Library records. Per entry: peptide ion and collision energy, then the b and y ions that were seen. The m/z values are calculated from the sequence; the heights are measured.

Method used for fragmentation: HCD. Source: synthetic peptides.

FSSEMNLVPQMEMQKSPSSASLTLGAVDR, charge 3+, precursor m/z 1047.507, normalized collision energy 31
175.119 -> I=32 = y1
235.108 -> I=10 = b2
290.146 -> I=5 = y2
322.140 -> I=4 = b3
389.214 -> I=5 = y3
451.182 -> I=9 = b4
460.251 -> I=4 = y4
517.273 -> I=20 = y5
582.223 -> I=4 = b5
630.357 -> I=11 = y6
637.341 -> I=4 = y13^2+
696.266 -> I=5 = b6
731.405 -> I=18 = y7
744.904 -> I=4 = y15^2+
809.350 -> I=14 = b7
908.418 -> I=8 = b8
931.521 -> I=18 = y9
938.975 -> I=1 = y18^2+
1002.558 -> I=10 = y10
1004.496 -> I=6 = y19^2+
1068.525 -> I=6 = y20^2+
1089.590 -> I=9 = y11
1117.051 -> I=100 = y21^2+
1166.585 -> I=21 = y22^2+
1176.622 -> I=8 = y12
1223.127 -> I=4 = y23^2+
1273.675 -> I=92 = y13
1280.149 -> I=5 = y24^2+
1345.669 -> I=4 = y25^2+
1360.707 -> I=62 = y14
1488.802 -> I=22 = y15
1616.860 -> I=8 = y16
1747.901 -> I=5 = y17
1876.943 -> I=1 = y18

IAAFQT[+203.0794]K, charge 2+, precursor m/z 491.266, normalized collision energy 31
147.113 -> I=13 = y1
185.128 -> I=100 = b2
256.166 -> I=87 = b3
403.234 -> I=43 = b4
531.293 -> I=49 = b5
726.367 -> I=4 = y4
797.404 -> I=9 = y5
868.441 -> I=5 = y6

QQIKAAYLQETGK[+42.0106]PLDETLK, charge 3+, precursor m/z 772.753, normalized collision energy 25
147.113 -> I=3 = y1
257.124 -> I=3 = b2
260.197 -> I=2 = y2
361.245 -> I=3 = y3
370.208 -> I=1 = b3
408.229 -> I=12 = y7^2+
458.766 -> I=1 = b8^2+
490.287 -> I=4 = y4
493.282 -> I=5 = y8^2+
522.795 -> I=3 = b9^2+
572.316 -> I=7 = y10^2+
587.317 -> I=6 = b10^2+
605.314 -> I=7 = y5
637.841 -> I=4 = b11^2+
640.378 -> I=2 = b6
666.351 -> I=1 = b12^2+
700.867 -> I=1 = y12^2+
718.398 -> I=2 = y6
751.404 -> I=8 = b13^2+
803.441 -> I=4 = b7
815.451 -> I=100 = y7
916.525 -> I=6 = b8
985.556 -> I=9 = y8
1030.567 -> I=2 = y18^2+
1042.578 -> I=27 = y9
1044.584 -> I=3 = b9
1143.626 -> I=19 = y10
1173.626 -> I=4 = b10
1272.668 -> I=13 = y11
1274.674 -> I=1 = b11
1331.695 -> I=10 = b12
1501.801 -> I=1 = b13

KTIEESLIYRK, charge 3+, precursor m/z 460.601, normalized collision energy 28
147.113 -> I=4 = y1
230.150 -> I=3 = b2
233.642 -> I=6 = y3^2+
290.184 -> I=29 = y4^2+
301.163 -> I=2 = b5^2+
303.214 -> I=8 = y2
343.234 -> I=4 = b3
344.679 -> I=2 = b6^2+
346.726 -> I=13 = y5^2+
390.242 -> I=13 = y6^2+
454.764 -> I=6 = y7^2+
466.277 -> I=100 = y3
472.277 -> I=8 = b4
519.285 -> I=15 = y8^2+
575.827 -> I=22 = y9^2+
579.361 -> I=82 = y4
601.319 -> I=11 = b5
617.346 -> I=7 = b10^2+
626.351 -> I=36 = y10^2+
688.351 -> I=23 = b6
692.445 -> I=13 = y5
779.477 -> I=11 = y6
801.435 -> I=14 = b7
908.520 -> I=8 = y7
1037.563 -> I=14 = y8

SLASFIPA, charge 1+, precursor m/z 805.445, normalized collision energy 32
187.108 -> I=100 = y2
201.123 -> I=44 = b2
272.160 -> I=48 = b3
300.192 -> I=25 = y3
359.193 -> I=40 = b4
506.261 -> I=75 = b5
619.345 -> I=21 = b6

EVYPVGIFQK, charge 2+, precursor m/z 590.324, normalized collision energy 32
147.113 -> I=6 = y1
229.118 -> I=36 = b2
275.171 -> I=5 = y2
392.182 -> I=2 = b3
394.737 -> I=62 = y7^2+
422.240 -> I=21 = y3
476.269 -> I=19 = y8^2+
535.324 -> I=4 = y4
592.345 -> I=45 = y5
691.414 -> I=21 = y6
788.466 -> I=100 = y7
951.530 -> I=27 = y8